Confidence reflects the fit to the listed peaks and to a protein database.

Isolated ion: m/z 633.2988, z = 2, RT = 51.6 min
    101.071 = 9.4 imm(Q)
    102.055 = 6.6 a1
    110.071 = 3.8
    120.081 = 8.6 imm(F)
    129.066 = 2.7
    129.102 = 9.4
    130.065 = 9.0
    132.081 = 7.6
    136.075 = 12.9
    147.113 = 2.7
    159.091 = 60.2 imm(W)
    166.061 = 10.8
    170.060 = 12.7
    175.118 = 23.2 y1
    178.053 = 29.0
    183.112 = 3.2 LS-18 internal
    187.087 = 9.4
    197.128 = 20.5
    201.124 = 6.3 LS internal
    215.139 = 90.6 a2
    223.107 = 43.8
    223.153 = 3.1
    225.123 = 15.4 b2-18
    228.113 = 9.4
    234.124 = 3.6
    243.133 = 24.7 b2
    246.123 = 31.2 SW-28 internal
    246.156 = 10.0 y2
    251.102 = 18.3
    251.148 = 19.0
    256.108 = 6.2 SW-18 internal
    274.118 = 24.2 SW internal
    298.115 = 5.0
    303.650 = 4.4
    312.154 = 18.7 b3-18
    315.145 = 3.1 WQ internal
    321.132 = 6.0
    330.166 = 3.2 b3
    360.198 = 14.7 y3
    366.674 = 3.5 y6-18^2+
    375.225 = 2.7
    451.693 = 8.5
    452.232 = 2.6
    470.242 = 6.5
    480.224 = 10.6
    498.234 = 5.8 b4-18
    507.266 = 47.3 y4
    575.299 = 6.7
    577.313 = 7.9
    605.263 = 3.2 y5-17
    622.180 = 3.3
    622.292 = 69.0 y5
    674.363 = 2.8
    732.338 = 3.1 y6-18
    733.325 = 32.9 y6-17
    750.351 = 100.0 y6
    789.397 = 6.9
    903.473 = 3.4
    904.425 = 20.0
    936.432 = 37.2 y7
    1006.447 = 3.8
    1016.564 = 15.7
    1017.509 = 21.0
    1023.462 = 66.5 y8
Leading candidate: ELSWQDFNAR (0.99)
PTMs: none | Molecular formula: C56H80N16O18 | Monoisotopic mass: 1264.5836 Da | Precursor error: -0.5 ppm | Intensity explained: 67% | Bonds covered: 8 of 9 | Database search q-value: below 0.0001 | Protein match: Polyphosphate kinase (ppk, A0A9R0U781) | Organism: Amycolatopsis mediterranei | Order taken from the database: E1-L2

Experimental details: Taxonomy: Amycolatopsis mediterranei S699. Proteins were cut into peptides with trypsin. Spectra were acquired on Q Exactive.